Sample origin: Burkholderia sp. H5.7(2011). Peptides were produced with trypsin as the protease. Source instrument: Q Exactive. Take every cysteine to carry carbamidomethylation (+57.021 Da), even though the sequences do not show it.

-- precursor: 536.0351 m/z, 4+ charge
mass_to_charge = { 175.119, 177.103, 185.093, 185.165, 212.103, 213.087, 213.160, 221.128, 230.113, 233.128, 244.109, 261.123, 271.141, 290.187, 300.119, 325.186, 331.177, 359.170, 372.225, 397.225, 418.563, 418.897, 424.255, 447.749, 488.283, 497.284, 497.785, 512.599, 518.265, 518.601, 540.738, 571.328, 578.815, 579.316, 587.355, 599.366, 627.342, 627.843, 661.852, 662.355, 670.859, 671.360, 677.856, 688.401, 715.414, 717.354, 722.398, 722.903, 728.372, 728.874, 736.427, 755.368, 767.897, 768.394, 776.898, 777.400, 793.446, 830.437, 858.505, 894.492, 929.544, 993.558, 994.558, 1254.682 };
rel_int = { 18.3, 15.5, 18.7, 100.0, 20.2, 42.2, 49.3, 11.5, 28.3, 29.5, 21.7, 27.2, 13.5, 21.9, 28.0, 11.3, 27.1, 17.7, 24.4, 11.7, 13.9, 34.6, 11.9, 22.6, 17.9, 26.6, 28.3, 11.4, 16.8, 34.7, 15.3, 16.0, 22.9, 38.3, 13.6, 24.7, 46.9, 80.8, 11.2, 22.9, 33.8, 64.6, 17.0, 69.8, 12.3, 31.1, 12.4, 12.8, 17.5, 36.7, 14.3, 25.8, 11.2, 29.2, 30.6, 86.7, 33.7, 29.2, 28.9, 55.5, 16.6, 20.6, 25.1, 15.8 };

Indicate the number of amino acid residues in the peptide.
The peptide has 21 residues.

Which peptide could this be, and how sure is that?
VLAGTFPDSPYVTGHARPGAK, 0.99

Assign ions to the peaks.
[(185.165, "a2"), (212.103, "internal-AGT-H2O"), (213.160, "b2"), (230.113, "internal-AGT"), (300.119, "internal-PDS"), (372.225, "y4"), (397.225, "y8^2"), (418.563, "y12^3"), (424.255, "b5-H2O"), (447.749, "y9^2"), (488.283, "y10-H2O^2"), (497.284, "y10^2"), (497.785, "y10^2 M+1"), (518.265, "y15^3"), (571.328, "b6-H2O"), (578.815, "y11^2"), (599.366, "y6"), (627.342, "y12^2"), (661.852, "y13-H2O^2"), (670.859, "y13^2"), (728.372, "y14^2"), (736.427, "y7"), (767.897, "y15-H2O^2"), (776.898, "y15^2"), (793.446, "y8"), (894.492, "y9"), (993.558, "y10"), (994.558, "y10 M+1")]
Likely interfering peptide: AAAGITEGLIR/2 at m/z 536.31, with y1 175.119, b4 271.141, y5 587.355, y6 688.401, y8 858.505, y9 929.544